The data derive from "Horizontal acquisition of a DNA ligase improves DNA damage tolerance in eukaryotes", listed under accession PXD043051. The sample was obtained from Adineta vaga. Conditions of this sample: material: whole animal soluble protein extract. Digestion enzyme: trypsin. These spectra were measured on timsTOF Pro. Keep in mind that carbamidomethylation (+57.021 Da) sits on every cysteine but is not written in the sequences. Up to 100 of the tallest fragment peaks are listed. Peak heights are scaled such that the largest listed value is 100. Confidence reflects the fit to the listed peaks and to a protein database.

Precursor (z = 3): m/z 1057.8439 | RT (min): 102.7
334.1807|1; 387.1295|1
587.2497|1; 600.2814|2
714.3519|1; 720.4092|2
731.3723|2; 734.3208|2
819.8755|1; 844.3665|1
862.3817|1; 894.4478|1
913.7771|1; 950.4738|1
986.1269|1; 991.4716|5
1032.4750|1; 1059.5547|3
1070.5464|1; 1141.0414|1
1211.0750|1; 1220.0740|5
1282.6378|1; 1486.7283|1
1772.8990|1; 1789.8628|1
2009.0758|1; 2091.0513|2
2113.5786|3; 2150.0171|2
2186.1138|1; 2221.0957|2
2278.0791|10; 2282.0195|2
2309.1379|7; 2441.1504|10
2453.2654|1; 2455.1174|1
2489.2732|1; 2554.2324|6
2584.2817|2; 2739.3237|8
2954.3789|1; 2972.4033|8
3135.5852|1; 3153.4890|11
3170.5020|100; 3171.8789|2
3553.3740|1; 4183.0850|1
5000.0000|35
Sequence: SITMGQLYGAFDDLTHEWTDGILSTLMR
Confidence: highly likely
PTMs: none
Theoretical neutral mass: 3170.5053 Da
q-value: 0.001
Ion assignments: 600.2814 is b6-H2O, 714.3519 is b7-NH3, 720.4092 is y6, 731.3723 is b7, 894.4478 is b8, 1772.8990 is y15, 2150.0171 is y18, 2221.0957 is y19, 2278.0791 is y20, 2282.0195 is b20, 2441.1504 is y21, 2554.2324 is y22, 2739.3237 is y24, 2954.3789 is y26-NH3
Further peaks fit a co-eluting peptide: CPESLFQPSFLGMEVAGIHETTFNSIMK, charge 3, m/z 1057.51; its peaks: 587.2497 is b5, 734.3208 is b6, 862.3817 is b7, 2309.1379 is y21